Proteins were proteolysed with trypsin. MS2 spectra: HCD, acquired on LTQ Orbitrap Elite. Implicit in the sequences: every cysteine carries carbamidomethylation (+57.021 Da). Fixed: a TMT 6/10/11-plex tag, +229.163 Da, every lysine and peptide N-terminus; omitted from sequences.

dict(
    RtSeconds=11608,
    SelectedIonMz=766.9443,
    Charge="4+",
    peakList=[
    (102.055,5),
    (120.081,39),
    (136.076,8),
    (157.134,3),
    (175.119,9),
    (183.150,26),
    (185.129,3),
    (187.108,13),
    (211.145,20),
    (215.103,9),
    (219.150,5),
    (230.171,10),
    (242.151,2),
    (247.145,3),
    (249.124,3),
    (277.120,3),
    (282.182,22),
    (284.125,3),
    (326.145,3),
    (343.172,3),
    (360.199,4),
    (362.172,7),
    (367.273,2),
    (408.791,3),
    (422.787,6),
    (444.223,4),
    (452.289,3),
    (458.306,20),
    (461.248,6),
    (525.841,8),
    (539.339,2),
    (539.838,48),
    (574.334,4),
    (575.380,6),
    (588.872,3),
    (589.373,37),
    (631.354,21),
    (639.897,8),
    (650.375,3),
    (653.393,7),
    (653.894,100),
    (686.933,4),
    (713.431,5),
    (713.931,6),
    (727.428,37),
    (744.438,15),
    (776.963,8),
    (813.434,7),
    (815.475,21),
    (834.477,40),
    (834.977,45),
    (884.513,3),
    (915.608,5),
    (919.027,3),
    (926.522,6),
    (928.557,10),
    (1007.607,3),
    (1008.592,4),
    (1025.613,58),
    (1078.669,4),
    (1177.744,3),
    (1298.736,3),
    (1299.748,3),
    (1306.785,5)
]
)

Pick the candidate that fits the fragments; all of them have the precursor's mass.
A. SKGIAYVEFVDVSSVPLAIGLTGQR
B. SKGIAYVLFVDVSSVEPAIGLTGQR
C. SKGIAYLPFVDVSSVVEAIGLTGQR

A: SKGIAYVEFVDVSSVPLAIGLTGQR.

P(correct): 0.99
Fragment annotation: y1+ at 175.119 | y3+ at 360.199 | y4+ at 461.248 | y5+ at 574.334 | y6+ at 631.354 | y7+ at 744.438 | y8+ at 815.475 | y9+ at 928.557 | y10+ at 1025.613 | y13+ at 1298.736 | b4++ at 422.787 | b5+ at 915.608 | b5++ at 458.306 | b6+ at 1078.669 | b6++ at 539.838 | b7+ at 1177.744 | b7++ at 589.373 | b8+ at 1306.785 | b8++ at 653.894 | b9++ at 727.428 | b10++ at 776.963 | b11++ at 834.477 | y3-NH3+ at 343.172 | y4-NH3+ at 444.223 | y10-H2O+ at 1007.607 | y10-NH3+ at 1008.592 | int(IA-CO) at 157.134 | int(PL-CO) at 183.150 | int(IA) at 185.129 | int(VS) at 187.108 | int(PL) at 211.145 | int(VD) at 215.103 | int(FV-CO) at 219.150 | int(GIA) at 242.151 | int(FV) at 247.145 | int(EF-CO) at 249.124 | int(EF) at 277.120 | int(PLA) at 282.182 | int(FVD) at 362.172 | int(PLAIG) at 452.289 | imm(E) at 102.055 | imm(F) at 120.081 | imm(Y) at 136.076 | whole tag at 230.171 | b11++ iso1 at 834.977 | y13+ iso1 at 1299.748